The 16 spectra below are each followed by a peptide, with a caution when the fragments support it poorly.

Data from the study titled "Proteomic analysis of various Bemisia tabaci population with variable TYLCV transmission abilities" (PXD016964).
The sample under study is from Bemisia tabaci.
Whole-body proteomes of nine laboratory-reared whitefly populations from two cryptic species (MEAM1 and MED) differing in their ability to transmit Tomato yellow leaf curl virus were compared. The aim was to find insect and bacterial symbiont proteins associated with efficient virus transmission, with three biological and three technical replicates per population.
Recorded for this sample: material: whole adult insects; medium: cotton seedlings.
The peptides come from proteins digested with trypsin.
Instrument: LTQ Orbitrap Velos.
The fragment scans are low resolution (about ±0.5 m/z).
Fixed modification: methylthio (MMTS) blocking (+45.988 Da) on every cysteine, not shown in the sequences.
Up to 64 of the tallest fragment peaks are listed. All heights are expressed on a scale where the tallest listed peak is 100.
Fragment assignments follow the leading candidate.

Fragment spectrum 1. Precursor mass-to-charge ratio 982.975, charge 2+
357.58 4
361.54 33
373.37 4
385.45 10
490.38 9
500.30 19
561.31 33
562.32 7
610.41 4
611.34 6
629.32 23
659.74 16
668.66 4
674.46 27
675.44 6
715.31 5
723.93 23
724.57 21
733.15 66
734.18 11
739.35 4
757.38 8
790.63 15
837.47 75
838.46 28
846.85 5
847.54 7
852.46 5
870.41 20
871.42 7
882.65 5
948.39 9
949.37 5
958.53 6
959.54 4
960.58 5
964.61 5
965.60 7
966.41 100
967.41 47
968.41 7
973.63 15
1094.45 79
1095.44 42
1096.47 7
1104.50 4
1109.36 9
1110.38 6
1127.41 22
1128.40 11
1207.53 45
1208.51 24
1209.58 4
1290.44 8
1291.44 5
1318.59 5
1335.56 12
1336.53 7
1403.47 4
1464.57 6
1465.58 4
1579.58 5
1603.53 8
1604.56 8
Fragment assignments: none
Proposed peptide: unidentified

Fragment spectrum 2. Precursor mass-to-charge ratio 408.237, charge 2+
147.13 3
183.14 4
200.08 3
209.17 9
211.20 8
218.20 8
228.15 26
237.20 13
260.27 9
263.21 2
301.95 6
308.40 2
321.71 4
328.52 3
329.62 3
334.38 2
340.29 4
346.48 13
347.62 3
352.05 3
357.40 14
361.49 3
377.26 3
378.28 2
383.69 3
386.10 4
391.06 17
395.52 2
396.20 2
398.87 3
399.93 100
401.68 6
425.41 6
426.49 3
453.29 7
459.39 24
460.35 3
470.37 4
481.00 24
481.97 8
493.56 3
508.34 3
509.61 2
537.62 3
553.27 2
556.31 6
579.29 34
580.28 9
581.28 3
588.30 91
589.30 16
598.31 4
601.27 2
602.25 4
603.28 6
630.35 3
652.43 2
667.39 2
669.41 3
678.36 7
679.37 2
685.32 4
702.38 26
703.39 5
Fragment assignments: 147.13 y1 +K, 218.20 y2 +A, 346.48 y3 +Q, 459.39 y4 +L, 588.30 y5 +E, 702.38 y6 +N, 228.15 b2 +LN, 357.40 b3 +E, 470.37 b4 +L, 598.31 b5 +Q, 669.41 b6 +A, 211.20 b2-NH3, 340.29 b3-NH3, 453.29 b4-NH3, 652.43 b6-NH3, 460.35 y4 iso1, 589.30 y5 iso1, 703.39 y6 iso1
Proposed peptide: LNELQAK
ID confidence: 90%
Intensity explained: 43% | Order not fixed by the main ion series: none

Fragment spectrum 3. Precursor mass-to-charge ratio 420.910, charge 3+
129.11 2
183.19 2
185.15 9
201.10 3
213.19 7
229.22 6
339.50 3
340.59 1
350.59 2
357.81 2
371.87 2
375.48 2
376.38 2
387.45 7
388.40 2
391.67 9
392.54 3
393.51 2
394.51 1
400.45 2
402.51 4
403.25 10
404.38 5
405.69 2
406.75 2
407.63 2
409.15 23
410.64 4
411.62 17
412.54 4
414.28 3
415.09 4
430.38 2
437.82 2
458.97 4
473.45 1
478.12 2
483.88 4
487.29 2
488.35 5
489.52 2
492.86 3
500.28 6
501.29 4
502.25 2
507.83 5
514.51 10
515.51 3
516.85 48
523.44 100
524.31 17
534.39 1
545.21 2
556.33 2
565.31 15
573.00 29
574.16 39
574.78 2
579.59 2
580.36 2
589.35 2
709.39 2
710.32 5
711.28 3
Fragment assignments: none
Proposed peptide: no confident match

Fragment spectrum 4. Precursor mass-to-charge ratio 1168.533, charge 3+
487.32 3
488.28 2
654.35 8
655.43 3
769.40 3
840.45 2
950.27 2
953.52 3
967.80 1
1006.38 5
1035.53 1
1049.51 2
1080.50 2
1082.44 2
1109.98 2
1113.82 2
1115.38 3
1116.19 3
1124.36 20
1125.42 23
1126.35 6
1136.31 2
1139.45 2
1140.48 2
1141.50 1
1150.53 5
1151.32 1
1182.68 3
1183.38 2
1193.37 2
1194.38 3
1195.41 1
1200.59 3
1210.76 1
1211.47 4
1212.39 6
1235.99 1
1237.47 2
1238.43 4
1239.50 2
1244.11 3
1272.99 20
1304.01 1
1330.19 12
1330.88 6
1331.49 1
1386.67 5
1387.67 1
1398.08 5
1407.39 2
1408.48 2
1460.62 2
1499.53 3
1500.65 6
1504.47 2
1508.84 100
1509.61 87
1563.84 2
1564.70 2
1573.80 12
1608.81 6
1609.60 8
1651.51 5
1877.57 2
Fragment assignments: none
Proposed peptide: not identified

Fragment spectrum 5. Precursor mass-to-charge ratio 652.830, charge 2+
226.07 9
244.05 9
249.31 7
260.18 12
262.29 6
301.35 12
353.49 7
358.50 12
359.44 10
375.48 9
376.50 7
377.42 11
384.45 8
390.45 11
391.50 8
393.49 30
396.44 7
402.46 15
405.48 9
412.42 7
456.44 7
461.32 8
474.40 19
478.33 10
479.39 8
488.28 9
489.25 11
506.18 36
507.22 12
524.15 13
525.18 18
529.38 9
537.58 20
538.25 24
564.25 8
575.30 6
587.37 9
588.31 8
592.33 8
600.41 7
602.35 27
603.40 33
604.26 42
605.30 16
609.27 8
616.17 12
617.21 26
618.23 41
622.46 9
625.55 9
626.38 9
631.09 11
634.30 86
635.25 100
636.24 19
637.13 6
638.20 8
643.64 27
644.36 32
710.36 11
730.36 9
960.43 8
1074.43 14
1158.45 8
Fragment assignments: 377.42 y3 +TEK, 474.40 y4 +P, 602.35 y5 +K, 730.36 y6 +Q, 960.43 y8 +TE, 1074.43 y9 +N, 603.40 y10++ +M, 575.30 b5, 1158.45 b10, 643.64 parent-H2O++
Proposed peptide: VMNTEQKPTEK
ID confidence: 95%
Intensity explained: 16% | Order not fixed by the main ion series: T4-E5, T9-E10

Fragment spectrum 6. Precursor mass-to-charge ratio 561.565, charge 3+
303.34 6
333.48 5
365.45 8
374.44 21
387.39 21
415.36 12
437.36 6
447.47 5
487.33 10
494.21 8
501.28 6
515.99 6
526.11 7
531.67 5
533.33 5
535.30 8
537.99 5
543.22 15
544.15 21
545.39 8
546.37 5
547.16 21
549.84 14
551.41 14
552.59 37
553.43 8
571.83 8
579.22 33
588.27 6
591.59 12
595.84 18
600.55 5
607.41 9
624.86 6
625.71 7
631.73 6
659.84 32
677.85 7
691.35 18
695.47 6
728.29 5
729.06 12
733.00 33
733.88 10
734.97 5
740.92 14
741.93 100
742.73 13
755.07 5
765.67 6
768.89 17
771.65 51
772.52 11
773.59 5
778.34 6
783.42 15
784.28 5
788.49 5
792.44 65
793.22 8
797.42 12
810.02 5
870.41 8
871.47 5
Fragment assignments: none
Proposed peptide: unidentified

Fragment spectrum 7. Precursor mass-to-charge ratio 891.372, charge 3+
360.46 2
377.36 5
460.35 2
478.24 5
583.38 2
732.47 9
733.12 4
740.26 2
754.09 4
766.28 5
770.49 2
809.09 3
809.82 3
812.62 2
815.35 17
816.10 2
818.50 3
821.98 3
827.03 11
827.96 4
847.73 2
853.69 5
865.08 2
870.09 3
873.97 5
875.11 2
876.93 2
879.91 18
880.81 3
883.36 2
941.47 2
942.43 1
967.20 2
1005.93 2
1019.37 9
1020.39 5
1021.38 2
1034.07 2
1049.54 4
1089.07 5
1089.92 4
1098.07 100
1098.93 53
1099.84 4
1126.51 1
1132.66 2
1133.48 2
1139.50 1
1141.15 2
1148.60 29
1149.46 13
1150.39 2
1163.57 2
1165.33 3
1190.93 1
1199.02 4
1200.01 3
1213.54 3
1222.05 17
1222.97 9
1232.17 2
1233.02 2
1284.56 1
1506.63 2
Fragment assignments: 941.47 y14++, 1098.07 y17++ +PSE, 732.47 y17+++, 1148.60 y18++ +T, 766.28 y18+++, 1222.05 y19++ +F, 815.35 y19+++, 853.69 y20+++ +D, 377.36 b3 +NDF, 478.24 b4 +T, 1199.02 b19++, 1089.07 y17-H2O++
Proposed peptide: NDFTPSEEEQVRKENEWCEEK
ID confidence: 90%
Intensity explained: 48% | Order not fixed by the main ion series: P5-E7, E8-E19, E20-K21

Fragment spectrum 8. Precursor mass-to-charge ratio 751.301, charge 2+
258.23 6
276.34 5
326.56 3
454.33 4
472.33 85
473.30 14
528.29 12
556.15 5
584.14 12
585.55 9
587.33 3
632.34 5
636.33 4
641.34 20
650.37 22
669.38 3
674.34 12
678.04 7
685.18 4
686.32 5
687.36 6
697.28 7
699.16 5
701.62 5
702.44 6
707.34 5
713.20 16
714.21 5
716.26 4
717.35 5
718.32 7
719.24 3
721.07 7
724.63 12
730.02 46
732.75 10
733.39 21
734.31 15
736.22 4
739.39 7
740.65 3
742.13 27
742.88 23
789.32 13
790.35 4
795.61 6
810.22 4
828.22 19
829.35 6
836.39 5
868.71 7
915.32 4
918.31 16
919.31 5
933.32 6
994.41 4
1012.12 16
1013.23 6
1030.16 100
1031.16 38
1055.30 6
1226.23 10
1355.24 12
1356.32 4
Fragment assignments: none
Proposed peptide: not identified

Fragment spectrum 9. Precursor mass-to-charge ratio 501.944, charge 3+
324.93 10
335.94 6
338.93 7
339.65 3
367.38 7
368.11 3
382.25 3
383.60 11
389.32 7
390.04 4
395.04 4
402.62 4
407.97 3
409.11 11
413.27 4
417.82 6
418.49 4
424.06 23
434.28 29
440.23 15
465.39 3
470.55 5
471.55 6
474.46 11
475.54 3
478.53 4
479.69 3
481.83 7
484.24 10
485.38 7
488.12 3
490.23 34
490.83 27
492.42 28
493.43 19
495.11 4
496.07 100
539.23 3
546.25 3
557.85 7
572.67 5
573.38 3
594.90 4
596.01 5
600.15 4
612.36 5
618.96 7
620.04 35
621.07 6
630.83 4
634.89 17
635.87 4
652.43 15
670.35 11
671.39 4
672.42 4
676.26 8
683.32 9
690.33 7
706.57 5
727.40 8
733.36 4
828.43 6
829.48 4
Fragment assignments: 573.38 y4, 670.35 y5 +P, 727.40 y6 +G, 828.43 y7 +T, 440.23 b4, 539.23 b5 +V, 676.26 b6 +H, 652.43 y5-H2O, 496.07 parent-H2O+++, 671.39 y5 iso1, 829.48 y7 iso1
Proposed peptide: ADRPVHTGPVWLR
ID confidence: 65%

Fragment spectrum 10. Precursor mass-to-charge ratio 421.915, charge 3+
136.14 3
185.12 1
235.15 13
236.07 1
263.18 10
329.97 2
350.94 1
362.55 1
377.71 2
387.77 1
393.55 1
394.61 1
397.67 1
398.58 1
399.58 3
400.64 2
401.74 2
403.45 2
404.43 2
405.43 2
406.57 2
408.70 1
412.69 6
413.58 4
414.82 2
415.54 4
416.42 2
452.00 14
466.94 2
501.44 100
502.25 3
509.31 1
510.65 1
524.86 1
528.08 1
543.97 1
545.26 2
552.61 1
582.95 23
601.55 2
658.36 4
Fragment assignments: 452.00 y9++, 501.44 y10++ +V, 582.95 y11++ +Y, 263.18 b2 +VY, 235.15 a2, 136.14 immonium Y
Proposed peptide: VYVGGLSDVVKK
ID confidence: 70%

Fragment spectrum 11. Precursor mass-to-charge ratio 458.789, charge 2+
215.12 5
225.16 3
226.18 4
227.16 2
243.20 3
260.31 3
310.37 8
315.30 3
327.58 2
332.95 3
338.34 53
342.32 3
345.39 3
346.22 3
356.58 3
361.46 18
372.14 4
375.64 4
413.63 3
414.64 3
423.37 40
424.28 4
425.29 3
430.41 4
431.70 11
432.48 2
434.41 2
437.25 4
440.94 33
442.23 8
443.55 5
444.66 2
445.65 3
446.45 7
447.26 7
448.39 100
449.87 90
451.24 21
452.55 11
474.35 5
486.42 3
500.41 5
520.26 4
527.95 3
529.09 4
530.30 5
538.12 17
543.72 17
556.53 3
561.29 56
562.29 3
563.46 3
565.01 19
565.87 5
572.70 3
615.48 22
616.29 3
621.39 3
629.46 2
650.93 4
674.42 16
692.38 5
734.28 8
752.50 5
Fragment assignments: 260.31 y2 +LK, 361.46 y3 +T, 448.39 y4 +S, 561.29 y5 +L, 674.42 y6 +I, 225.16 b2-H2O, 451.24 b4-H2O, 752.50 b7-H2O, 215.12 a2, 449.87 parent-H2O++, 562.29 y5 iso1
Proposed peptide: ELILSTLK
ID confidence: 80%

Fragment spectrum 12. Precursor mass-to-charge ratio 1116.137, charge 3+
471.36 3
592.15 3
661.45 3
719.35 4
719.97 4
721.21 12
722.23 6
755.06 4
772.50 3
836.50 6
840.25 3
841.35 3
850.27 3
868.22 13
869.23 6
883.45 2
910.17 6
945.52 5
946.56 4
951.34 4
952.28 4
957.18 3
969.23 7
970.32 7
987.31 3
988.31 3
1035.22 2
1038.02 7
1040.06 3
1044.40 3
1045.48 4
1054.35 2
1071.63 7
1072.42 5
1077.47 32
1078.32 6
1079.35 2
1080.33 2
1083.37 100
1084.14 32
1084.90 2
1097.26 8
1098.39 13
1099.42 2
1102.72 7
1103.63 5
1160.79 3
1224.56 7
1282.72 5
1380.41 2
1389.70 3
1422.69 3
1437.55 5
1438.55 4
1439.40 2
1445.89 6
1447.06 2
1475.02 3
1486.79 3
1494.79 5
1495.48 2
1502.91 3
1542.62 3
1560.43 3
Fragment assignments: none
Proposed peptide: not identified

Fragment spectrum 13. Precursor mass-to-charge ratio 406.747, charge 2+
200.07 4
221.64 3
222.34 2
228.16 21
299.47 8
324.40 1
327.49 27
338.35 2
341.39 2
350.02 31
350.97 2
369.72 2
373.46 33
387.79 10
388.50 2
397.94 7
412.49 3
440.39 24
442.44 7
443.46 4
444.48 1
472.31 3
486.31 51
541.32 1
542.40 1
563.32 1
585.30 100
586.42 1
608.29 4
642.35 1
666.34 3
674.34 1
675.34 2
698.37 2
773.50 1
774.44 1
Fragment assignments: 373.46 y3 +PEK, 486.31 y4 +I, 585.30 y5 +V, 350.02 y6++ +I, 228.16 b3 +GGI, 327.49 b4 +V, 440.39 b5 +I, 666.34 b7 +PE, 200.07 a3, 397.94 parent-H2O++, 586.42 y5 iso1
Proposed peptide: GGIVIPEK
ID confidence: 90%
Intensity explained: 82% | Order not fixed by the main ion series: P6-E7

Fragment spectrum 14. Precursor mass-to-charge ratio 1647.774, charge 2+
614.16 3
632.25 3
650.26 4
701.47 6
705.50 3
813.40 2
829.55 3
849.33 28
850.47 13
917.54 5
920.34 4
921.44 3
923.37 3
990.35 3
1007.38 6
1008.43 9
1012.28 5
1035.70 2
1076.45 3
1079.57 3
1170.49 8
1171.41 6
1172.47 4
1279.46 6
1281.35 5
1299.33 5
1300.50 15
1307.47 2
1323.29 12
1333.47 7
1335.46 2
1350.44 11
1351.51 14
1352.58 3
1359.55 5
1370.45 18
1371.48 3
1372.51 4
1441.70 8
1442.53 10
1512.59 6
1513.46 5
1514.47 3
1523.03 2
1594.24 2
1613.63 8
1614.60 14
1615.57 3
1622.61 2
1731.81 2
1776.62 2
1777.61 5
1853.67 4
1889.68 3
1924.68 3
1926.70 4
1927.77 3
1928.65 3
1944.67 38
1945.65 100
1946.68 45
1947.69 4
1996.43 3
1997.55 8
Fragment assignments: none
Proposed peptide: unassigned

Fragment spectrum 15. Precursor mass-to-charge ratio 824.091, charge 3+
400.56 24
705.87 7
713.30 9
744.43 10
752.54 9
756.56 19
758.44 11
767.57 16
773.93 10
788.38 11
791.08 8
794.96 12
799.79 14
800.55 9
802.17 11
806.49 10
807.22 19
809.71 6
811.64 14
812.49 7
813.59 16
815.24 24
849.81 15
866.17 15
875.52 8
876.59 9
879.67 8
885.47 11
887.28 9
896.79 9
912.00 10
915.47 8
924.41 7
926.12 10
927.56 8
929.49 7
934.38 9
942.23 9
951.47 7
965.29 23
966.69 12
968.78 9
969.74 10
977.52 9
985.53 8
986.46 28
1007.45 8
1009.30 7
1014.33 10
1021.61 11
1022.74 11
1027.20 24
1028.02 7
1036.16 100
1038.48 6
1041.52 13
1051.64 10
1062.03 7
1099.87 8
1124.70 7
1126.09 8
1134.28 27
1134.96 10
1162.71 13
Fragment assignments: none
Proposed peptide: unknown

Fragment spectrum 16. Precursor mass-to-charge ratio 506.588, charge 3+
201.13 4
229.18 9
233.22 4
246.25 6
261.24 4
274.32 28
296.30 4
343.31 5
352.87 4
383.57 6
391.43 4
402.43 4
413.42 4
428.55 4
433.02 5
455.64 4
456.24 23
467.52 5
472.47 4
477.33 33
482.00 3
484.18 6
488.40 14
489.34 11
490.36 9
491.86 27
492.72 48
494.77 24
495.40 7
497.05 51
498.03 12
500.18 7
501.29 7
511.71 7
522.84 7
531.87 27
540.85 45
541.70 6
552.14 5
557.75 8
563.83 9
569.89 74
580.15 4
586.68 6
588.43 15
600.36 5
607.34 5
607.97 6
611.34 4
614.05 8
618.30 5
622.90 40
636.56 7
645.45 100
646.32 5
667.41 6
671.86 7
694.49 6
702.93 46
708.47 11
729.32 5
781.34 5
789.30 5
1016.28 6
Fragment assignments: 274.32 y2 +VR, 531.87 y9++, 588.43 y10++ +I, 645.45 y11++ +N, 702.93 y12++ +D, 229.18 b2 +LD, 456.24 b4 +NI, 622.90 b11++, 491.86 b9-H2O++, 614.05 b11-H2O++, 201.13 a2
Proposed peptide: LDNIETEGKEDVR
ID confidence: 95%
Intensity explained: 37% | Order not fixed by the main ion series: E5-D11, V12-R13